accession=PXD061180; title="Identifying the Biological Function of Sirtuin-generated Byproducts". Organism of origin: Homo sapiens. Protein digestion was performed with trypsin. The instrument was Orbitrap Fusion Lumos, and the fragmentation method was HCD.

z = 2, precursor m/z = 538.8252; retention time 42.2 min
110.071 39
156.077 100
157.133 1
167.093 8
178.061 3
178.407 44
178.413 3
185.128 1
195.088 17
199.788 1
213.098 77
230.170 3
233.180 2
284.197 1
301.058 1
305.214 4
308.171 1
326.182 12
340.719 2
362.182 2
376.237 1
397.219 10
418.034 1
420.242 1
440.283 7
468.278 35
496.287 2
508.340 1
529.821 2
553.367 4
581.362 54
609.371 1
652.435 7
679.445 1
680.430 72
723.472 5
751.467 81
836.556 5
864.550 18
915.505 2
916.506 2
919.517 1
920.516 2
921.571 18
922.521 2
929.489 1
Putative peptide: (+304.21)-YLVALGH 99%
PTMs: a TMTpro tag on the N-terminus
Monoisotopic mass: 1075.6351 Da
Matched intensity: 87%
Cleavages seen: 6 of 6
Protein match: PDZ and LIM domain protein 7 (PDLIM7, Q9NR12)
Location: 293-299
Protein's organism: Homo sapiens
Peptide ends: one end was not made by the enzyme
Stretches of unproven order: none
Matched peaks:
110.071 39 imm H
156.077 100 y1
157.133 1 internal AL-CO
167.093 8 ?
178.061 3 ?
178.407 44 ?
178.413 3 ?
185.128 1 internal AL
195.088 17 y2-H2O
199.788 1 ?
213.098 77 y2
230.170 3 ?
233.180 2 ?
284.197 1 internal LVA
301.058 1 ?
305.214 4 whole tag
308.171 1 y3-H2O
326.182 12 y3
340.719 2 ?
362.182 2 ?
376.237 1 ?
397.219 10 y4
418.034 1 ?
420.242 1 ?
440.283 7 a1
468.278 35 b1
496.287 2 y5
508.340 1 ?
529.821 2 p-H2O(2+)
553.367 4 a2
581.362 54 b2
609.371 1 y6
652.435 7 a3
679.445 1 ?
680.430 72 b3
723.472 5 a4
751.467 81 b4
836.556 5 a5
864.550 18 b5
915.505 2 ?
916.506 2 ?
919.517 1 ?
920.516 2 ?
921.571 18 b6
922.521 2 ?
929.489 1 ?